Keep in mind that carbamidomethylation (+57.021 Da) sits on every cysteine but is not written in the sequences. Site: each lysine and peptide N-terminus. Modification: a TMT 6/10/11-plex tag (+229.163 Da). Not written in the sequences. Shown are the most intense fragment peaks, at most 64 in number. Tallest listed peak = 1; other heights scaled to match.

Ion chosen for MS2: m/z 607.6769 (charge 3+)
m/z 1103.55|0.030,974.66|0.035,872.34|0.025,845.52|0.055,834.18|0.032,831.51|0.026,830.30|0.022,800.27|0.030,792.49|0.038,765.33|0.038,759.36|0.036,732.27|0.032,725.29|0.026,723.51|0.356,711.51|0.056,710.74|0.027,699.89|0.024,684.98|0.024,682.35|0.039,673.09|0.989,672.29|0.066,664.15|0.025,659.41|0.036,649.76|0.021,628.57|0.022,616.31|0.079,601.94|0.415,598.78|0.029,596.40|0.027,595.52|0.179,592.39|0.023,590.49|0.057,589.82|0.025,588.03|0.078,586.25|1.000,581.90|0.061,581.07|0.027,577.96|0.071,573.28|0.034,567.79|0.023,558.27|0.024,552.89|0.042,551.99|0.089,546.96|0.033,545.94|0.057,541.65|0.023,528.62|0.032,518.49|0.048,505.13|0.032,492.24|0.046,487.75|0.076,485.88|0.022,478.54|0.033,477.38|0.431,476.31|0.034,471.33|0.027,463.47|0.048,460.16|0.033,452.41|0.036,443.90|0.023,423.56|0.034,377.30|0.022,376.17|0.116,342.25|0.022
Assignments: 376.17 -> y_1 | 477.38 -> y_2 | 590.49 -> y_3 | 471.33 -> b_2 | 845.52 -> b_5 | 974.66 -> b_6 | 1103.55 -> b_7 | 551.99 -> b_7++ | 673.09 -> b_9++ | 723.51 -> b_10++ | 601.94 -> parent-H2O+++ | 377.30 -> y_1 isotope | 478.54 -> y_2 isotope
Best match: LQNM[Oxidation]LEEQLTK
P(correct): 0.99
Modifications: oxidation on M4 | Elemental formula: C73[13C]8H139N17[15N]2O25S | Precursor error: -1.7 ppm | Share of listed intensity explained: 47% | Bonds covered: 7 of 10 | Precursor neutral mass: 1820.009 Da | Order not fixed by the main ion series: L1-Q2, N3-L5

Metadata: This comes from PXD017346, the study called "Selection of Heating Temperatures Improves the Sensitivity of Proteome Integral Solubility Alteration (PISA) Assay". The sample was taken from Homo sapiens. Experimental condition: material: cell line lysate. Proteins were subjected to digestion with trypsin. Data were collected with CID fragmentation on Orbitrap Fusion. Fragments were measured at unit resolution, so match them within 0.5 m/z.